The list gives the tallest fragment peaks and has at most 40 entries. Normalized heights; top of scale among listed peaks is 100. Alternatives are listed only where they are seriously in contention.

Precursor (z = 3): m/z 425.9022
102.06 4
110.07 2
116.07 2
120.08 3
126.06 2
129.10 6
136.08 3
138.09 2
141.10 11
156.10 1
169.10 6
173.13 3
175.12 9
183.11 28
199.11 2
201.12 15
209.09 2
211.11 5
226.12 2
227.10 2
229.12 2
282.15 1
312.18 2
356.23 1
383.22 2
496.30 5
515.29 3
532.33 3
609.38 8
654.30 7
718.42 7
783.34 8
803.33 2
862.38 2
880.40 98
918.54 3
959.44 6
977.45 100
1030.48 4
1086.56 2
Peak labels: a1 102.06; y1-H2O 129.10; a2 201.12; b2-H2O 211.11; b2 229.12; y4-NH3 515.29; y4 532.33; y6 718.42; y8 918.54
Proposed peptide: EVESLSVQTRK 0.90
Mods: none; Formula: C53H94N16O20; Calculated monoisotopic mass: 1274.6830 Da; Error: +1.4 ppm; Explained intensity: 13%; Backbone bonds with an ion: 4 of 10; Protein match: CCR4-NOT transcription complex subunit 3 (CNOT3, O75175); Residues: 145-155; Precursor neutral mass: 1274.685 Da

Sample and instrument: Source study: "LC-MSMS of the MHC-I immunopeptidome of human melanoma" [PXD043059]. Sample source (organism): Homo sapiens. Experimental condition: extract: MHC class I immunoprecipitated peptides. There was no protease digestion in this experiment. Spectrometer: orbitrap.